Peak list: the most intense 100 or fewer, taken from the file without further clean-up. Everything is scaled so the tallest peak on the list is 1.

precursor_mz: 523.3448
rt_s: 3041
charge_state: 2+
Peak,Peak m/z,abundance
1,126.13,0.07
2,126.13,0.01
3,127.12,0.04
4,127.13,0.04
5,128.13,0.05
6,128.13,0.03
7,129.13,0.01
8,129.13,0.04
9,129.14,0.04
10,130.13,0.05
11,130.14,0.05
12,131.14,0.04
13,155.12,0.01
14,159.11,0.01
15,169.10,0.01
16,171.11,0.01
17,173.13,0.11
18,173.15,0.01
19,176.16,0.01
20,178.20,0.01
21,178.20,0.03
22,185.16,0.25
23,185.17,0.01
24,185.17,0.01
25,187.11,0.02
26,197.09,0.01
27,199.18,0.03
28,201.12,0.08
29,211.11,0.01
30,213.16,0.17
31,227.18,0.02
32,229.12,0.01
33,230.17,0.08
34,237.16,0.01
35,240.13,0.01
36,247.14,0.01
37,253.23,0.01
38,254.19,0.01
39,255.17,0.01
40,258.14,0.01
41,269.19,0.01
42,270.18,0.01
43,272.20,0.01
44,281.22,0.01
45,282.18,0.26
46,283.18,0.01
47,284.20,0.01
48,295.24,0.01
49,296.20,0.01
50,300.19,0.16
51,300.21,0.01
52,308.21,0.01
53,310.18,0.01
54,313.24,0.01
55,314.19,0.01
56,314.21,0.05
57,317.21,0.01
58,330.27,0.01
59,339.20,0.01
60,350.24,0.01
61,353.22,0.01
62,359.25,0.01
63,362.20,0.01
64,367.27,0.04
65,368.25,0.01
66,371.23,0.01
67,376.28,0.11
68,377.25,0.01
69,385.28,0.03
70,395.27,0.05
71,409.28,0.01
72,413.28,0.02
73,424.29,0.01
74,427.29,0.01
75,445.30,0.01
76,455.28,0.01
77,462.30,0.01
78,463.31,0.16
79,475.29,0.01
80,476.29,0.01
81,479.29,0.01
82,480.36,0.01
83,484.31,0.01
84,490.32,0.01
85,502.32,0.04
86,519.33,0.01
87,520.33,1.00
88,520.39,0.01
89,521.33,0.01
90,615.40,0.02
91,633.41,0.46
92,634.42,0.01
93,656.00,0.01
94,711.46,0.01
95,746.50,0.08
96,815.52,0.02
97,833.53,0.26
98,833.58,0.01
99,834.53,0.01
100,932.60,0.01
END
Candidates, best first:
#1 LVSLIGSK[TMT6plex] (almost certain, 99%)
Elemental formula: C45[13C]4H89N10[15N]O13 | Precursor error: +0.4 ppm | Intensity explained: 93% | Bond coverage: 7 of 7 | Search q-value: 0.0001 | Source protein: Proteasome subunit alpha type-1 (Psma1, Q9R1P4) | Protein positions: 108-115 | Order taken from the database: none
Peak assignments: 126.13 is reporter; 126.13 is reporter; 127.12 is reporter; 127.13 is reporter; 128.13 is reporter; 128.13 is reporter; 129.13 is reporter; 129.13 is reporter; 129.14 is reporter; 130.13 is reporter; 130.14 is reporter; 131.14 is reporter; 159.11 is internal VS-CO; 169.10 is internal VS-H2O; 171.11 is internal IG; 173.13 is internal SL-CO; 185.16 is a2; 187.11 is internal VS; 199.18 is internal LI-CO; 201.12 is internal SL; 213.16 is b2; 227.18 is internal LI; 230.17 is cleaved tag; 240.13 is internal IGS-H2O; 258.14 is internal IGS; 272.20 is a3; 282.18 is b3-H2O; 283.18 is b3-H2O iso1; 284.20 is internal LIG; 296.20 is internal SLI-H2O; 300.19 is b3; 308.21 is y4-H2O++; 314.21 is internal SLI; 317.21 is y4++; 359.25 is y1-NH3; 371.23 is internal SLIG; 376.28 is y1; 385.28 is a4; 395.27 is b4-H2O; 413.28 is b4; 445.30 is y2-H2O; 463.31 is y2; 502.32 is y3-H2O; 520.33 is y3; 521.33 is y3 iso1; 615.40 is y4-H2O; 633.41 is y4; 634.42 is y4 iso1; 746.50 is y5; 815.52 is y6-H2O; 833.53 is y6; 834.53 is y6 iso1; 932.60 is y7

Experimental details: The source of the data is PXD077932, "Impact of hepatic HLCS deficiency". Organism of origin: Mus musculus. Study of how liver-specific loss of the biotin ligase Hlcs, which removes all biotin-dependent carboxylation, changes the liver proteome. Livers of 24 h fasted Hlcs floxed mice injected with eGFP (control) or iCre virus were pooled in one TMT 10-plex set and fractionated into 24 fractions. The sample: run type: fraction series; material: liver; genotype: Hlcs floxed; time: 24 h fasted; tmt mix: eGFP-injected control and iCre-injected Hlcs liver knockout; fraction: 10. Enzyme: trypsin. Spectra were acquired by HCD fragmentation; the instrument was Orbitrap Fusion Lumos.